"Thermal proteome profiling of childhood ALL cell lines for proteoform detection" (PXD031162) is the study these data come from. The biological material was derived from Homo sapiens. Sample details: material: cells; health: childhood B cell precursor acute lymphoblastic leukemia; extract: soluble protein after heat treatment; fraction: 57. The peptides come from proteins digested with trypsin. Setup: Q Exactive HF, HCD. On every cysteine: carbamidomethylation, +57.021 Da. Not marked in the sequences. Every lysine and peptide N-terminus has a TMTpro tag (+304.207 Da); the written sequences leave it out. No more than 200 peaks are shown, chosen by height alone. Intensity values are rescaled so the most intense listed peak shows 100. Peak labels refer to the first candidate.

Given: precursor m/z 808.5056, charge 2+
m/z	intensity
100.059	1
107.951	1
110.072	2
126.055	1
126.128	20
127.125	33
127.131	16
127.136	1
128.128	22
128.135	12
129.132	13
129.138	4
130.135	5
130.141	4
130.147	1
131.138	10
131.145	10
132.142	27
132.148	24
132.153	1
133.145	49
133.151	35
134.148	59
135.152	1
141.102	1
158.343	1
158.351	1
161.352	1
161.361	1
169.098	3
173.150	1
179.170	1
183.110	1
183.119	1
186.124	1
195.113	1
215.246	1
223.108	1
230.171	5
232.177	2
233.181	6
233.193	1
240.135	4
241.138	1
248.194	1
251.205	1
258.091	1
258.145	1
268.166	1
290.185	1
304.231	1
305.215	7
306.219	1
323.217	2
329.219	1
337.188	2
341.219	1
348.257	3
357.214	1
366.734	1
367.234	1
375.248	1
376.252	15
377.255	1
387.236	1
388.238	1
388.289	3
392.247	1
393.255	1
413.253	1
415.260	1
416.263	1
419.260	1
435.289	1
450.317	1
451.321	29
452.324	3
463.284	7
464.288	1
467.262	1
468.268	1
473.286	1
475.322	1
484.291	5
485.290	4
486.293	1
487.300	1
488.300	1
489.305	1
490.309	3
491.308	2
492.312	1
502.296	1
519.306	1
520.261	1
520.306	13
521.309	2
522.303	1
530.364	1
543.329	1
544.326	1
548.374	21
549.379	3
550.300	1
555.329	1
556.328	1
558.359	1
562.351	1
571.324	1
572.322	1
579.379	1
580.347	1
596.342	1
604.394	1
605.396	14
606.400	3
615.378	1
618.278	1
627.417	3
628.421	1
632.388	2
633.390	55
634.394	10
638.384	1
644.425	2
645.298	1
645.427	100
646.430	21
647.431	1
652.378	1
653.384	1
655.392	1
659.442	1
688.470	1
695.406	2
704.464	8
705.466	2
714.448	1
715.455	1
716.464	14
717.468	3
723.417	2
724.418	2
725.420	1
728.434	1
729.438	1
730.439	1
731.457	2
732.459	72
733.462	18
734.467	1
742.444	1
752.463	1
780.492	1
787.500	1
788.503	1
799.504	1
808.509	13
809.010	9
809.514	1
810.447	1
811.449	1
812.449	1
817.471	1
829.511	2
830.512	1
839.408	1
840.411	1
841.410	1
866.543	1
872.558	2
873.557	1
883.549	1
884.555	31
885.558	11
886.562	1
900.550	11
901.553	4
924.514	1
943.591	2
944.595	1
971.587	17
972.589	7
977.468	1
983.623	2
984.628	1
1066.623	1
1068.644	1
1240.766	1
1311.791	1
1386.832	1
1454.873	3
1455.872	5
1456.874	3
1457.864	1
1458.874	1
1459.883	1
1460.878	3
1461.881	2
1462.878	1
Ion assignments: 451.321 (y1+ +K) | 548.374 (y2+ +P) | 645.427 (y3+ +P) | 716.464 (y4+ +A) | 787.500 (y5+ +A) | 884.555 (y6+ +P) | 983.623 (y7+ +V) | 1240.766 (y10+ +SGL) | 376.252 (b1+ +A) | 463.284 (b2+ +S) | 520.306 (b3+ +G) | 633.390 (b4+ +L) | 732.459 (b5+ +V) | 829.511 (b6+ +P) | 900.550 (b7+ +A) | 971.587 (b8+ +A) | 1068.644 (b9+ +P) | 530.364 (y2-H2O+) | 627.417 (y3-H2O+) | 502.296 (b3-H2O+) | 615.378 (b4-H2O+) | 714.448 (b5-H2O+) | 348.257 (a1+) | 435.289 (a2+) | 605.396 (a4+) | 704.464 (a5+) | 872.558 (a7+) | 943.591 (a8+) | 799.504 (precursor-H2O++) | 808.509 (precursor++) | 141.102 (PA-CO internal) | 169.098 (PA internal) | 195.113 (PP internal) | 240.135 (PAA internal) | 258.145 (SGL internal) | 268.166 (VPA internal) | 337.188 (PAAP internal) | 357.214 (SGLV internal) | 367.234 (GLVP internal) | 305.215 (cleaved tag) | 126.128 (reporter) | 127.125 (reporter) | 127.131 (reporter) | 127.136 (reporter) | 128.128 (reporter) | 128.135 (reporter) | 129.132 (reporter) | 129.138 (reporter) | 130.135 (reporter) | 130.141 (reporter) | 130.147 (reporter) | 131.138 (reporter) | 131.145 (reporter) | 132.142 (reporter) | 132.148 (reporter) | 132.153 (reporter) | 133.145 (reporter) | 133.151 (reporter) | 134.148 (reporter) | 135.152 (reporter) | 241.138 (PAA internal 13C) | 306.219 (cleaved tag 13C) | 377.255 (b1+ 13C) | 452.324 (y1+ 13C) | 464.288 (b2+ 13C) | 521.309 (b3+ 13C) | 549.379 (y2+ 13C) | 606.400 (a4+ 13C) | 628.421 (y3-H2O+ 13C) | 634.394 (b4+ 13C) | 646.430 (y3+ 13C) | 647.431 (y3+ 13C2) | 705.466 (a5+ 13C) | 715.455 (b5-H2O+ 13C) | 717.468 (y4+ 13C) | 733.462 (b5+ 13C) | 734.467 (b5+ 13C2) | 788.503 (y5+ 13C) | 809.010 (precursor++ 13C) | 809.514 (precursor++ 13C2) | 830.512 (b6+ 13C) | 873.557 (a7+ 13C) | 885.558 (y6+ 13C) | 886.562 (y6+ 13C2) | 901.553 (b7+ 13C) | 944.595 (a8+ 13C) | 972.589 (b8+ 13C) | 984.628 (y7+ 13C)
Putative peptide: ASGLVPAAPPK (prob. 0.99)
Mods: only the fixed ones; Monoisotopic mass: 1614.9954 Da; Precursor mass error: +0.8 ppm; Intensity explained: 89%; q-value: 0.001; Protein match: Microtubule-associated protein 4 (MAP4, P27816); Position in protein: 744-754; Cleavage: one end was not made by the enzyme; Stretches of unproven order: none